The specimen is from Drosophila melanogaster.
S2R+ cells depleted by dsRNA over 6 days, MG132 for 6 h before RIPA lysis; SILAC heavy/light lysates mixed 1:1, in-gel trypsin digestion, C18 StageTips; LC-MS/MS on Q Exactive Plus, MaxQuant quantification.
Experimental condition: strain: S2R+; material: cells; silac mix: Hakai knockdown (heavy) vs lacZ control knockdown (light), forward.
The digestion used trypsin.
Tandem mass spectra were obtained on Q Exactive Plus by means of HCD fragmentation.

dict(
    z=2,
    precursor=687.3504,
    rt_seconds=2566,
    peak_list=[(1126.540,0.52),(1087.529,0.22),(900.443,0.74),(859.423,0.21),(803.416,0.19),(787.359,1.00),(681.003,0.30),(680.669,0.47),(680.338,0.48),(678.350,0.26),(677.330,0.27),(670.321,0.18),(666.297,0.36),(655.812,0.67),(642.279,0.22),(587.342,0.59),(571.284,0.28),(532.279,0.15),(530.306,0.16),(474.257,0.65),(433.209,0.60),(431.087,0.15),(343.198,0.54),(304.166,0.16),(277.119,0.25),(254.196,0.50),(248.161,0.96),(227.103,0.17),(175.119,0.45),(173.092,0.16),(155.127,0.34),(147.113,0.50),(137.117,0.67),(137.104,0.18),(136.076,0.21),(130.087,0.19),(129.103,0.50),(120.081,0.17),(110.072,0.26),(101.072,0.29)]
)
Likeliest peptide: GRLEDTDLPETK
Est. probability: 0.90
Also possible: none in contention
Modifications: none | Formula: C57H96N16O23 | Intensity explained: 42% | Protein match: type I protein arginine methyltransferase (Art3, Q9VFB3) | Protein positions: 298-309 | Neutral mass: 1372.686 Da | Stretches of unproven order: G1-D5, T6-D7, P9-E10
Peak identities: 147.113 (y1), 248.161 (y2), 474.257 (y4), 587.342 (y5), 803.416 (y7), 571.284 (b5), 787.359 (b7), 900.443 (b8), 1126.540 (b10), 129.103 (y1-H2O), 130.087 (y1-NH3), 678.350 (precursor-H2O^2+)